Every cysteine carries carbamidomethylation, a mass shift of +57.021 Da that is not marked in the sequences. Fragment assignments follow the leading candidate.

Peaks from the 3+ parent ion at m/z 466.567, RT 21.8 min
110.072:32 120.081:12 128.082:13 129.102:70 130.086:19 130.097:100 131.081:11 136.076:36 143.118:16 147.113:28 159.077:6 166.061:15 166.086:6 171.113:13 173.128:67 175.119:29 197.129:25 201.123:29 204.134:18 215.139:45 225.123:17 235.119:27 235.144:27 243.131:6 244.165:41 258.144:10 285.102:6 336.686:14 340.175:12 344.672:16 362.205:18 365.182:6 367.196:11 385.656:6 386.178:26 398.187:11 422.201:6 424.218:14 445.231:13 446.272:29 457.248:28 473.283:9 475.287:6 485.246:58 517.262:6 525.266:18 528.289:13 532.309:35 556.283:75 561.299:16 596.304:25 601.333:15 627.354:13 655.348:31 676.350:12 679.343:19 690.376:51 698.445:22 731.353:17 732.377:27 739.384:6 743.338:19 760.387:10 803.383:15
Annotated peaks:
147.11 y1
204.13 y2
367.20 y3
424.22 y4
525.27 y5
596.30 y6
743.34 y7
386.18 b3
485.25 b4
556.28 b5
655.35 b6
129.10 y1-H2O
130.09 y1-NH3
679.34 y7-CH4SO
457.25 a4
528.29 a5
627.35 a6
445.23 p-CH4SO³⁺
136.08 immonium Y
Matches: {"RDNVAVM[Oxidation]ATGYGK": "99%"}
Molecular formula: C58H96N18O20S; Monoisotopic mass: 1396.6769 Da; Share of listed intensity explained: 37%; Backbone bonds with an ion: 10 of 12; Protein's organism: Homo sapiens; Stretches of unproven order: R1-N3

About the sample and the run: The sample was taken from Homo sapiens. Sample conditions: method: label-free. Protein cleavage by trypsin. Fragmentation by HCD.